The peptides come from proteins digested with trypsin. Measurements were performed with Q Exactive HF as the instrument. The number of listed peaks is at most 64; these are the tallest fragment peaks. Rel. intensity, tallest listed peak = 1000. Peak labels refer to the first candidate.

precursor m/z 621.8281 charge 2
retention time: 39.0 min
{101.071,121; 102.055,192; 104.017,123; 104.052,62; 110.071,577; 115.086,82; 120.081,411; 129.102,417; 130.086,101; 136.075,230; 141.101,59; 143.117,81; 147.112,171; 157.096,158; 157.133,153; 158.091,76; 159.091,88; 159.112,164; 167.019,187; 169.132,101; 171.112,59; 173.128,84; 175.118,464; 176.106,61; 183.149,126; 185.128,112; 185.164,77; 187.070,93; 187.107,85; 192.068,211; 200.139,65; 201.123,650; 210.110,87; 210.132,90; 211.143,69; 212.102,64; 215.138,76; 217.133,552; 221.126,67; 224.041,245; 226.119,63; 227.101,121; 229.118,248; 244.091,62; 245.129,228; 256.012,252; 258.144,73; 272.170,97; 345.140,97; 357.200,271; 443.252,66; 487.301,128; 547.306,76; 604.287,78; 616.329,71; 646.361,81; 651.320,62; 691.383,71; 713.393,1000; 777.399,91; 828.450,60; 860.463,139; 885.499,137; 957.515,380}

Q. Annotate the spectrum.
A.
175.118  y1
487.301  y4
713.393  y6
357.200  y6++
860.463  y7
957.515  y8
157.096  b2
158.091  y1-NH3
129.102  a2
258.144  a3
101.071  imm Q
102.055  imm E
120.081  imm F

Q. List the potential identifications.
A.
#1 VGEPFPELAQR [99%]

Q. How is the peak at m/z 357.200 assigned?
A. That's y6++ at m/z 357.200, in other words the last 6 residues (PELAQR), charge 2+.